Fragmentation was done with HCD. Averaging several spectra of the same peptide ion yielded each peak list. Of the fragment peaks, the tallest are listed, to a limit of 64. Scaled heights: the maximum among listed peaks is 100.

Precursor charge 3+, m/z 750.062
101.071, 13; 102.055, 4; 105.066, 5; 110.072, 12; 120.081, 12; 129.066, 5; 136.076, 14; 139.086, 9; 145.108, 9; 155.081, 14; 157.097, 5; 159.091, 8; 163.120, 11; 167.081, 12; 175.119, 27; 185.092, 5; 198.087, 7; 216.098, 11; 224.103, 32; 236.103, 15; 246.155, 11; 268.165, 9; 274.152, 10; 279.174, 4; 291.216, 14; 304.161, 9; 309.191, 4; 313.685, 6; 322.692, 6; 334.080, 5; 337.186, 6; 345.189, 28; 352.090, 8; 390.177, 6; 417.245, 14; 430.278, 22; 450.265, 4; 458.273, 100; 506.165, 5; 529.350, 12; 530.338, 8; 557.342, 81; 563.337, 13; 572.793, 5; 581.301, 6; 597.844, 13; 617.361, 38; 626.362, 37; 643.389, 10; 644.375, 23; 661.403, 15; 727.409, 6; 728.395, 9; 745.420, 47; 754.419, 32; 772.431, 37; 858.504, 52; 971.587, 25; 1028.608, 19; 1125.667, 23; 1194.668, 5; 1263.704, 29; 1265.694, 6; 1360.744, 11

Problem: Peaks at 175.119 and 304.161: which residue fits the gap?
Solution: The gap equals 129.042 and corresponds to glutamate (E), which has a residue mass of 129.043.

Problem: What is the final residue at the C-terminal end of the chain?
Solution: Arginine (R)

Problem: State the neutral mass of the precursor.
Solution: The neutral mass is 2247.164 Da, from (m/z − 1.00728) × 3.

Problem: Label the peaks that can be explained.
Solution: 175.119 = y1 | 304.161 = y2 | 417.245 = y3 | 617.361 = y5 | 745.420 = y6 | 858.504 = y7 | 971.587 = y8 | 1028.608 = y9 | 1125.667 = y10 | 563.337 = y10(2+) | 274.152 = b1 | 345.189 = b2 | 458.273 = b3 | 557.342 = b4 | 644.375 = b5 | 772.431 = b6 | 727.409 = y6-H2O | 728.395 = y6-NH3 | 597.844 = y11-H3PO4(2+) | 626.362 = b5-H2O | 754.419 = b6-H2O | 246.155 = a1 | 430.278 = a3 | 529.350 = a4 | 155.081 = int PG | 157.097 = int PS-CO | 167.081 = int PS-H2O | 185.092 = int PS | 198.087 = int SQ-H2O | 216.098 = int SQ | 268.165 = int PGL | 334.080 = int PSS(ph)-H2O | 352.090 = int PSS(ph) | 506.165 = int PSS(ph)PG | 101.071 = immonium Q | 102.055 = immonium E | 145.108 = whole tag

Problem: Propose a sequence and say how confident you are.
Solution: (itraq4)-EALVSQPSS(ph)PGLLQSLLER
Assignment confidence: 0.95
Next best: none close

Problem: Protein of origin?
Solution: Lysine-specific demethylase 5C (Kdm5c, P41230), residues 889 to 907.